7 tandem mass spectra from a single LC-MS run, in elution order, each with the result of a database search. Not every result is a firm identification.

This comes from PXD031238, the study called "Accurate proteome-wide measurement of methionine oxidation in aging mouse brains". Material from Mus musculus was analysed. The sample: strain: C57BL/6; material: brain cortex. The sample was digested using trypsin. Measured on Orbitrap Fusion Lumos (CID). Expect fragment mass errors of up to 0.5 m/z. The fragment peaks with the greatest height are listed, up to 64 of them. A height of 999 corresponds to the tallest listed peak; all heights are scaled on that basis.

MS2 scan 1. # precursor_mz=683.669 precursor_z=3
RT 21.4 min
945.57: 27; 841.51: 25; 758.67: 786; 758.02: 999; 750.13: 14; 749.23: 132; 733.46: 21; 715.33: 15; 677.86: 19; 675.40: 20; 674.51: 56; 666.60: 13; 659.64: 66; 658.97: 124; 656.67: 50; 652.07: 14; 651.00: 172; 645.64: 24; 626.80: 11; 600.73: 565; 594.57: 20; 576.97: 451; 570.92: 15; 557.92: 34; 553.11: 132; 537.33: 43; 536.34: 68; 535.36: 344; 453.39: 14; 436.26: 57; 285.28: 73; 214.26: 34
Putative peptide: VC[+47.9847]AGRPTPDSQSKPSETLK 35%
Peak identities:
945.57: 27 = b9; 841.51: 25 = unassigned; 758.67: 786 = unassigned; 758.02: 999 = y14++; 750.13: 14 = unassigned; 749.23: 132 = y14-H2O++; 733.46: 21 = b7; 715.33: 15 = unassigned; 677.86: 19 = unassigned; 675.40: 20 = y6 M+1; 674.51: 56 = y6; 666.60: 13 = unassigned; 659.64: 66 = unassigned; 658.97: 124 = y12++; 656.67: 50 = unassigned; 652.07: 14 = unassigned; 651.00: 172 = y18+++; 645.64: 24 = unassigned; 626.80: 11 = unassigned; 600.73: 565 = y17+++; 594.57: 20 = unassigned; 576.97: 451 = y16+++; 570.92: 15 = unassigned; 557.92: 34 = unassigned; 553.11: 132 = y10++; 537.33: 43 = unassigned; 536.34: 68 = b5 M+1; 535.36: 344 = b5; 453.39: 14 = unassigned; 436.26: 57 = unassigned; 285.28: 73 = unassigned; 214.26: 34 = unassigned

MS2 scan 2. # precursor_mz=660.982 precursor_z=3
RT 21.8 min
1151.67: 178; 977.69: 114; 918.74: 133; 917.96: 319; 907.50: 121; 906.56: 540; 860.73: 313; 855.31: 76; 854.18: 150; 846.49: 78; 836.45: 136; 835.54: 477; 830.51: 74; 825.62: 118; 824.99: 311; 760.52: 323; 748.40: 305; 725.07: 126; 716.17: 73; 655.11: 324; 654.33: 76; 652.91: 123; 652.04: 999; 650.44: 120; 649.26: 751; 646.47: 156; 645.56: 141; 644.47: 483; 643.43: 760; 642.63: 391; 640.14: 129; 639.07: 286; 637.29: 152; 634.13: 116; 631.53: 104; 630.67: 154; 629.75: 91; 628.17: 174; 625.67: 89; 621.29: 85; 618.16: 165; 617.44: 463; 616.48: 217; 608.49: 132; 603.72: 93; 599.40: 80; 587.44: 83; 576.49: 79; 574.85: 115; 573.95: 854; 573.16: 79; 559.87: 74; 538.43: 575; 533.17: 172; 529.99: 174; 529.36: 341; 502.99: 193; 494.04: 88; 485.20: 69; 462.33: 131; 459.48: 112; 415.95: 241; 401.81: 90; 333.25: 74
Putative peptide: HHPPM(+15.99)LVSSAASSQAEADK at M+2 98%
Modifications: oxidation on M5
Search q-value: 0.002
Protein match: Triple functional domain protein (Trio, Q0KL02)
Peak identities:
1151.67: 178 = y12; 977.69: 114 = y10; 918.74: 133 = unassigned; 917.96: 319 = unassigned; 907.50: 121 = y9 M+1; 906.56: 540 = y9; 860.73: 313 = unassigned; 855.31: 76 = unassigned; 854.18: 150 = unassigned; 846.49: 78 = unassigned; 836.45: 136 = y8 M+1; 835.54: 477 = y8; 830.51: 74 = unassigned; 825.62: 118 = unassigned; 824.99: 311 = unassigned; 760.52: 323 = unassigned; 748.40: 305 = y7; 725.07: 126 = unassigned; 716.17: 73 = unassigned; 655.11: 324 = unassigned; 654.33: 76 = unassigned; 652.91: 123 = unassigned; 652.04: 999 = unassigned; 650.44: 120 = unassigned; 649.26: 751 = unassigned; 646.47: 156 = unassigned; 645.56: 141 = unassigned; 644.47: 483 = unassigned; 643.43: 760 = unassigned; 642.63: 391 = unassigned; 640.14: 129 = unassigned; 639.07: 286 = unassigned; 637.29: 152 = unassigned; 634.13: 116 = unassigned; 631.53: 104 = unassigned; 630.67: 154 = unassigned; 629.75: 91 = unassigned; 628.17: 174 = unassigned; 625.67: 89 = unassigned; 621.29: 85 = unassigned; 618.16: 165 = unassigned; 617.44: 463 = unassigned; 616.48: 217 = b5 or b12++; 608.49: 132 = unassigned; 603.72: 93 = unassigned; 599.40: 80 = unassigned; 587.44: 83 = unassigned; 576.49: 79 = y12++; 574.85: 115 = unassigned; 573.95: 854 = unassigned; 573.16: 79 = b11++; 559.87: 74 = unassigned; 538.43: 575 = unassigned; 533.17: 172 = y11++ or y5; 529.99: 174 = unassigned; 529.36: 341 = unassigned; 502.99: 193 = unassigned; 494.04: 88 = unassigned; 485.20: 69 = unassigned; 462.33: 131 = y4; 459.48: 112 = unassigned; 415.95: 241 = unassigned; 401.81: 90 = unassigned; 333.25: 74 = y3

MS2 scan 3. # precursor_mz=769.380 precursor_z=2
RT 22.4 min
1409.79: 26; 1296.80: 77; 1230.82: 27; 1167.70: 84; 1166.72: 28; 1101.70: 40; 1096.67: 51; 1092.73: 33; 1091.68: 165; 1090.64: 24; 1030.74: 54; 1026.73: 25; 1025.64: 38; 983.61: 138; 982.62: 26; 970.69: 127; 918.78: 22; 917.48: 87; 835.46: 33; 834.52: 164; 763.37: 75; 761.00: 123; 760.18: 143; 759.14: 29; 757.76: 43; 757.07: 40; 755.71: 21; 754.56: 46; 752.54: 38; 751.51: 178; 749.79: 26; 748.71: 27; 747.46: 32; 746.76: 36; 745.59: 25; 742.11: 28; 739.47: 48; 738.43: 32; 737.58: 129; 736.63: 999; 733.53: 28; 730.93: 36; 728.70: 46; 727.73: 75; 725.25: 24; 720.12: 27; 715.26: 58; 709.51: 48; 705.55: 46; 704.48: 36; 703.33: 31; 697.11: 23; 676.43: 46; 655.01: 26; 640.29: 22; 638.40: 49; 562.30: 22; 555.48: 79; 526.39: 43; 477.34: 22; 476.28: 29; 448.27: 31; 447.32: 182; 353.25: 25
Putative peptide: KLEALM(+15.99)ASNDSANR at M+2 99%
Modifications: oxidation on M6
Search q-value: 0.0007
Protein match: Dystonin (Dst, Q91ZU6)
Peak identities:
1409.79: 26 = unassigned; 1296.80: 77 = unassigned; 1230.82: 27 = unassigned; 1167.70: 84 = unassigned; 1166.72: 28 = unassigned; 1101.70: 40 = unassigned; 1096.67: 51 = unassigned; 1092.73: 33 = unassigned; 1091.68: 165 = unassigned; 1090.64: 24 = unassigned; 1030.74: 54 = unassigned; 1026.73: 25 = unassigned; 1025.64: 38 = unassigned; 983.61: 138 = unassigned; 982.62: 26 = unassigned; 970.69: 127 = unassigned; 918.78: 22 = unassigned; 917.48: 87 = unassigned; 835.46: 33 = y8 M+1; 834.52: 164 = y8; 763.37: 75 = y7; 761.00: 123 = unassigned; 760.18: 143 = prec-NH3++; 759.14: 29 = unassigned; 757.76: 43 = unassigned; 757.07: 40 = unassigned; 755.71: 21 = unassigned; 754.56: 46 = unassigned; 752.54: 38 = unassigned; 751.51: 178 = unassigned; 749.79: 26 = unassigned; 748.71: 27 = unassigned; 747.46: 32 = unassigned; 746.76: 36 = unassigned; 745.59: 25 = unassigned; 742.11: 28 = unassigned; 739.47: 48 = unassigned; 738.43: 32 = unassigned; 737.58: 129 = unassigned; 736.63: 999 = unassigned; 733.53: 28 = unassigned; 730.93: 36 = unassigned; 728.70: 46 = unassigned; 727.73: 75 = unassigned; 725.25: 24 = unassigned; 720.12: 27 = unassigned; 715.26: 58 = unassigned; 709.51: 48 = unassigned; 705.55: 46 = unassigned; 704.48: 36 = y13++; 703.33: 31 = unassigned; 697.11: 23 = unassigned; 676.43: 46 = y6; 655.01: 26 = unassigned; 640.29: 22 = unassigned; 638.40: 49 = unassigned; 562.30: 22 = y5; 555.48: 79 = b5; 526.39: 43 = unassigned; 477.34: 22 = unassigned; 476.28: 29 = unassigned; 448.27: 31 = y4 M+1; 447.32: 182 = y4; 353.25: 25 = b3-H2O

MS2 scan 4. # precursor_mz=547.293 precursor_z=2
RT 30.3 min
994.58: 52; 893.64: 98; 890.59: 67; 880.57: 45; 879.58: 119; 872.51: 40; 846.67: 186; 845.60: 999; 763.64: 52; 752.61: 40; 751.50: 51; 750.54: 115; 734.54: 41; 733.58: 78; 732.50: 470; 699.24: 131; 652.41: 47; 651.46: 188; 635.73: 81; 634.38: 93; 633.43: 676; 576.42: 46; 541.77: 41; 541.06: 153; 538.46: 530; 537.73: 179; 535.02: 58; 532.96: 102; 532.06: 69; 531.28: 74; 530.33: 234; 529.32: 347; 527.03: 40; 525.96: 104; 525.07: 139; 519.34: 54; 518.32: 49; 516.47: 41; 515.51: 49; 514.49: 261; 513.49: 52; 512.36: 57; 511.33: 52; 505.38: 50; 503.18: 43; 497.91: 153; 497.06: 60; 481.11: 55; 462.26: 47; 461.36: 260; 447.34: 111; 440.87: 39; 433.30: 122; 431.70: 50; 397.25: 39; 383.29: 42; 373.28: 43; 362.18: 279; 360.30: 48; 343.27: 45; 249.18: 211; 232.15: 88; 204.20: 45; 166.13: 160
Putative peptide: VM(+15.99)LVGESGVGK at M+2 99%
Modifications: oxidation on M2
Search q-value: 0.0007
Protein match: GTP-binding protein REM 2 (Rem2, Q8VEL9)
Peak identities:
994.58: 52 = unassigned; 893.64: 98 = unassigned; 890.59: 67 = unassigned; 880.57: 45 = unassigned; 879.58: 119 = unassigned; 872.51: 40 = unassigned; 846.67: 186 = y9 M+1; 845.60: 999 = y9; 763.64: 52 = unassigned; 752.61: 40 = unassigned; 751.50: 51 = unassigned; 750.54: 115 = unassigned; 734.54: 41 = unassigned; 733.58: 78 = y8 M+1; 732.50: 470 = y8; 699.24: 131 = unassigned; 652.41: 47 = unassigned; 651.46: 188 = unassigned; 635.73: 81 = unassigned; 634.38: 93 = y7 M+1; 633.43: 676 = y7; 576.42: 46 = y6; 541.77: 41 = unassigned; 541.06: 153 = unassigned; 538.46: 530 = unassigned; 537.73: 179 = unassigned; 535.02: 58 = unassigned; 532.96: 102 = unassigned; 532.06: 69 = unassigned; 531.28: 74 = unassigned; 530.33: 234 = unassigned; 529.32: 347 = unassigned; 527.03: 40 = unassigned; 525.96: 104 = unassigned; 525.07: 139 = unassigned; 519.34: 54 = unassigned; 518.32: 49 = unassigned; 516.47: 41 = unassigned; 515.51: 49 = unassigned; 514.49: 261 = unassigned; 513.49: 52 = unassigned; 512.36: 57 = unassigned; 511.33: 52 = unassigned; 505.38: 50 = unassigned; 503.18: 43 = unassigned; 497.91: 153 = unassigned; 497.06: 60 = unassigned; 481.11: 55 = unassigned; 462.26: 47 = unassigned; 461.36: 260 = unassigned; 447.34: 111 = y5; 440.87: 39 = unassigned; 433.30: 122 = unassigned; 431.70: 50 = unassigned; 397.25: 39 = unassigned; 383.29: 42 = unassigned; 373.28: 43 = unassigned; 362.18: 279 = unassigned; 360.30: 48 = unassigned; 343.27: 45 = unassigned; 249.18: 211 = unassigned; 232.15: 88 = unassigned; 204.20: 45 = y2; 166.13: 160 = unassigned

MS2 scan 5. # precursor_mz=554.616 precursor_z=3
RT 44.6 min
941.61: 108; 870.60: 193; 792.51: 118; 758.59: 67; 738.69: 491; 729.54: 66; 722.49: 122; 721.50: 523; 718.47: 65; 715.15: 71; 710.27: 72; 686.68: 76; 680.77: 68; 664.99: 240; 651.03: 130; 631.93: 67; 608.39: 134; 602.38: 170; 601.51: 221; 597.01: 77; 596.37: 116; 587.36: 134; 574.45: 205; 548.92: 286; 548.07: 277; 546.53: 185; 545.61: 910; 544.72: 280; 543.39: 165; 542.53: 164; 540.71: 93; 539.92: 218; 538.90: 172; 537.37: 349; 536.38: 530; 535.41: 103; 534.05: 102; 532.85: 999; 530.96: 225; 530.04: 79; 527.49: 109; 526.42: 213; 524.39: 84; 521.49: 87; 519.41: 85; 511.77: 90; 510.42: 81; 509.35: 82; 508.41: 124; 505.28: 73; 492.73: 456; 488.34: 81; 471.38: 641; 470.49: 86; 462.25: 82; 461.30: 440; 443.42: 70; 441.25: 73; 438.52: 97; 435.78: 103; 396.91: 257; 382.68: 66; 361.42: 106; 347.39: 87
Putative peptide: GEFHHIAM(+15.99)FLVQSK at M+2 95%
Modifications: oxidation on M8
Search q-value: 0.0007
Protein match: Inactive dipeptidyl peptidase 10 (Dpp10, Q6NXK7)
Peak identities:
941.61: 108 = unassigned; 870.60: 193 = unassigned; 792.51: 118 = b7; 758.59: 67 = unassigned; 738.69: 491 = unassigned; 729.54: 66 = unassigned; 722.49: 122 = unassigned; 721.50: 523 = y6 or b6; 718.47: 65 = unassigned; 715.15: 71 = unassigned; 710.27: 72 = unassigned; 686.68: 76 = unassigned; 680.77: 68 = unassigned; 664.99: 240 = unassigned; 651.03: 130 = unassigned; 631.93: 67 = unassigned; 608.39: 134 = b5; 602.38: 170 = unassigned; 601.51: 221 = unassigned; 597.01: 77 = unassigned; 596.37: 116 = unassigned; 587.36: 134 = unassigned; 574.45: 205 = y5; 548.92: 286 = unassigned; 548.07: 277 = unassigned; 546.53: 185 = unassigned; 545.61: 910 = unassigned; 544.72: 280 = unassigned; 543.39: 165 = unassigned; 542.53: 164 = unassigned; 540.71: 93 = unassigned; 539.92: 218 = unassigned; 538.90: 172 = unassigned; 537.37: 349 = unassigned; 536.38: 530 = unassigned; 535.41: 103 = unassigned; 534.05: 102 = unassigned; 532.85: 999 = unassigned; 530.96: 225 = unassigned; 530.04: 79 = unassigned; 527.49: 109 = unassigned; 526.42: 213 = unassigned; 524.39: 84 = unassigned; 521.49: 87 = unassigned; 519.41: 85 = unassigned; 511.77: 90 = unassigned; 510.42: 81 = unassigned; 509.35: 82 = unassigned; 508.41: 124 = unassigned; 505.28: 73 = unassigned; 492.73: 456 = unassigned; 488.34: 81 = unassigned; 471.38: 641 = b4; 470.49: 86 = y8++ or b8++; 462.25: 82 = y4 M+1; 461.30: 440 = y4; 443.42: 70 = unassigned; 441.25: 73 = unassigned; 438.52: 97 = unassigned; 435.78: 103 = unassigned; 396.91: 257 = b7++; 382.68: 66 = unassigned; 361.42: 106 = b6++ or y6++; 347.39: 87 = unassigned

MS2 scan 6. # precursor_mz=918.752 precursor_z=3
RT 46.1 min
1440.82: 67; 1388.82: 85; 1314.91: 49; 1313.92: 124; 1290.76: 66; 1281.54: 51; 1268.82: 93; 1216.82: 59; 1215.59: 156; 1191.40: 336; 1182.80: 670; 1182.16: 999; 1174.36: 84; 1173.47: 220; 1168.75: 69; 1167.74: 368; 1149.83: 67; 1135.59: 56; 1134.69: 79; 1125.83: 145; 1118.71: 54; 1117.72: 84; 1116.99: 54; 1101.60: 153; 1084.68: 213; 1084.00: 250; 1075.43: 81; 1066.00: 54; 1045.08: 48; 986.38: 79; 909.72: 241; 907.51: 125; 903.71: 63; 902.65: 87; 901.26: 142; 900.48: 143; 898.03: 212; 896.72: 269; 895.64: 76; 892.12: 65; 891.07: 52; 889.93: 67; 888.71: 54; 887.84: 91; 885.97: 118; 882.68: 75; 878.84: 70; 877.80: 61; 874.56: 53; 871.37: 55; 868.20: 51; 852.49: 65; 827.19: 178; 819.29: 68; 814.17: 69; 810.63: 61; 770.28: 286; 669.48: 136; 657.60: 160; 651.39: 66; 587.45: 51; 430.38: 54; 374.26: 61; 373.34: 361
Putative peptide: QSSM(+15.99)DSEGNFNPQPVDTSNITIPEK at M+3 85% / QSSM(+15.99)DSEGN(+0.98)FNPQPVDTSNITIPEK at M+2 10%
Modifications: oxidation on M4
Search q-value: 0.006
Protein match: Ryanodine receptor 2 (Ryr2, E9Q401)
Peak identities, assuming the first:
1440.82: 67 = unassigned; 1388.82: 85 = unassigned; 1314.91: 49 = y12 M+1; 1313.92: 124 = y12; 1290.76: 66 = unassigned; 1281.54: 51 = unassigned; 1268.82: 93 = y23++; 1216.82: 59 = unassigned; 1215.59: 156 = unassigned; 1191.40: 336 = unassigned; 1182.80: 670 = unassigned; 1182.16: 999 = unassigned; 1174.36: 84 = unassigned; 1173.47: 220 = unassigned; 1168.75: 69 = unassigned; 1167.74: 368 = unassigned; 1149.83: 67 = unassigned; 1135.59: 56 = unassigned; 1134.69: 79 = unassigned; 1125.83: 145 = unassigned; 1118.71: 54 = y10 M+1; 1117.72: 84 = y10; 1116.99: 54 = unassigned; 1101.60: 153 = unassigned; 1084.68: 213 = unassigned; 1084.00: 250 = unassigned; 1075.43: 81 = unassigned; 1066.00: 54 = unassigned; 1045.08: 48 = unassigned; 986.38: 79 = y18++; 909.72: 241 = unassigned; 907.51: 125 = unassigned; 903.71: 63 = unassigned; 902.65: 87 = unassigned; 901.26: 142 = unassigned; 900.48: 143 = y16++; 898.03: 212 = unassigned; 896.72: 269 = unassigned; 895.64: 76 = unassigned; 892.12: 65 = unassigned; 891.07: 52 = unassigned; 889.93: 67 = unassigned; 888.71: 54 = unassigned; 887.84: 91 = unassigned; 885.97: 118 = unassigned; 882.68: 75 = unassigned; 878.84: 70 = unassigned; 877.80: 61 = unassigned; 874.56: 53 = unassigned; 871.37: 55 = unassigned; 868.20: 51 = unassigned; 852.49: 65 = unassigned; 827.19: 178 = y15++; 819.29: 68 = unassigned; 814.17: 69 = unassigned; 810.63: 61 = unassigned; 770.28: 286 = y14++; 669.48: 136 = unassigned; 657.60: 160 = y12++; 651.39: 66 = unassigned; 587.45: 51 = y5; 430.38: 54 = unassigned; 374.26: 61 = y3 M+1; 373.34: 361 = y3

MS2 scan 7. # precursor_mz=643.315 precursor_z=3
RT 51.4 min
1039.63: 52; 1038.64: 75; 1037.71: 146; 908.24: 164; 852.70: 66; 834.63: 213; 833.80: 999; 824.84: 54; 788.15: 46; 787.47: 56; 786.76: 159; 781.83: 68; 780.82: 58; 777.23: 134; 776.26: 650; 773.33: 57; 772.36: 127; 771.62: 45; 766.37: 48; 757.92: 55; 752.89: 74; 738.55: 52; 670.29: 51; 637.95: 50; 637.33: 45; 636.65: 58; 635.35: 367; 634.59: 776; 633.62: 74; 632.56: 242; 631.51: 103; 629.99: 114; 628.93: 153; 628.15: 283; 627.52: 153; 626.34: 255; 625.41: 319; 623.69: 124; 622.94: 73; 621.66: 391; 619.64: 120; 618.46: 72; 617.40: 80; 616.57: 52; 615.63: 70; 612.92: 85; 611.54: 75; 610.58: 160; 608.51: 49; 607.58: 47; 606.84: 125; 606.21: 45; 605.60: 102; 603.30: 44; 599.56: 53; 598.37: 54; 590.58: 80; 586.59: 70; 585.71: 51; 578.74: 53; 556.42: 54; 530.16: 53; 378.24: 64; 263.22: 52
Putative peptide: IM(+15.99)DPDEQLETLHEALR at M+2 40%
Peak identities:
1039.63: 52 = unassigned; 1038.64: 75 = unassigned; 1037.71: 146 = unassigned; 908.24: 164 = unassigned; 852.70: 66 = unassigned; 834.63: 213 = unassigned; 833.80: 999 = y14++; 824.84: 54 = unassigned; 788.15: 46 = unassigned; 787.47: 56 = unassigned; 786.76: 159 = unassigned; 781.83: 68 = unassigned; 780.82: 58 = unassigned; 777.23: 134 = unassigned; 776.26: 650 = y13++; 773.33: 57 = unassigned; 772.36: 127 = unassigned; 771.62: 45 = unassigned; 766.37: 48 = unassigned; 757.92: 55 = unassigned; 752.89: 74 = unassigned; 738.55: 52 = y6; 670.29: 51 = unassigned; 637.95: 50 = unassigned; 637.33: 45 = unassigned; 636.65: 58 = unassigned; 635.35: 367 = unassigned; 634.59: 776 = unassigned; 633.62: 74 = unassigned; 632.56: 242 = unassigned; 631.51: 103 = unassigned; 629.99: 114 = unassigned; 628.93: 153 = unassigned; 628.15: 283 = unassigned; 627.52: 153 = unassigned; 626.34: 255 = unassigned; 625.41: 319 = y5; 623.69: 124 = unassigned; 622.94: 73 = unassigned; 621.66: 391 = unassigned; 619.64: 120 = unassigned; 618.46: 72 = unassigned; 617.40: 80 = unassigned; 616.57: 52 = unassigned; 615.63: 70 = unassigned; 612.92: 85 = unassigned; 611.54: 75 = unassigned; 610.58: 160 = unassigned; 608.51: 49 = unassigned; 607.58: 47 = unassigned; 606.84: 125 = unassigned; 606.21: 45 = unassigned; 605.60: 102 = y10++; 603.30: 44 = unassigned; 599.56: 53 = unassigned; 598.37: 54 = unassigned; 590.58: 80 = unassigned; 586.59: 70 = unassigned; 585.71: 51 = unassigned; 578.74: 53 = unassigned; 556.42: 54 = unassigned; 530.16: 53 = unassigned; 378.24: 64 = unassigned; 263.22: 52 = unassigned